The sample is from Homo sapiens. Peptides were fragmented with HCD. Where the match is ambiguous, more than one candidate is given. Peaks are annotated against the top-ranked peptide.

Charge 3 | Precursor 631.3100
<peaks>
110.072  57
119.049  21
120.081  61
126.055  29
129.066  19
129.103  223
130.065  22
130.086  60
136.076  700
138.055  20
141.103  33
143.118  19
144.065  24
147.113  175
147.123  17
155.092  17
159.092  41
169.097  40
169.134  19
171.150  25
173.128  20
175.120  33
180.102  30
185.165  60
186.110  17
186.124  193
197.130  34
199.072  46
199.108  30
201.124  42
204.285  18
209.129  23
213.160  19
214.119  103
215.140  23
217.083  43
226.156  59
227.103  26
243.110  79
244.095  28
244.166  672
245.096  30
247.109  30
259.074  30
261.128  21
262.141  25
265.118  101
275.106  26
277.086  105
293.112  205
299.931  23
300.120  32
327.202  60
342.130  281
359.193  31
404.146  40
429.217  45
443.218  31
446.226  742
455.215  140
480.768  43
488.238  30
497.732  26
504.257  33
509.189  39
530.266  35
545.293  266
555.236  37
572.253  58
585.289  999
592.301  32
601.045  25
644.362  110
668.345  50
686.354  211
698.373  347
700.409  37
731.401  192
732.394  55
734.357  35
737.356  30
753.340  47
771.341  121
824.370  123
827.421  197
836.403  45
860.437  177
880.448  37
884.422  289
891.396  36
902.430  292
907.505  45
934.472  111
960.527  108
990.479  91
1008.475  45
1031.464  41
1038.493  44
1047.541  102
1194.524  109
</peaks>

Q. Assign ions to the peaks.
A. 147.113 = y1, 244.166 = y2, 359.193 = y3, 180.102 = y3++, 488.238 = y4, 585.289 = y5, 698.373 = y6, 827.421 = y7, 990.479 = y8, 199.108 = b2, 530.266 = b5, 686.354 = b7, 902.430 = b9, 129.103 = y1-H2O, 130.086 = y1-NH3, 226.156 = y2-H2O, 668.345 = b7-H2O, 884.422 = b9-H2O, 129.066 = int. AG, 199.072 = int. SE-H2O, 217.083 = int. SE, 227.103 = int. PE, 245.096 = int. PM(ox), 261.128 = int. M(ox)L, 265.118 = int. EY-CO, 275.106 = int. EY-H2O, 293.112 = int. EY, 342.130 = int. PED, 429.217 = int. PM(ox)LA, 455.215 = int. LPED, 509.189 = int. SEYE, 136.076 = Imm-Y

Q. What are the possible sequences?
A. TPM(ox)LAGVSEYELPEDPK [strong, 90%]

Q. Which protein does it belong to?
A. Fibroblast growth factor receptor 2 (FGFR2, P21802), residues 457 to 473.

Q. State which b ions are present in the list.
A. b2, b5, b7 and b9.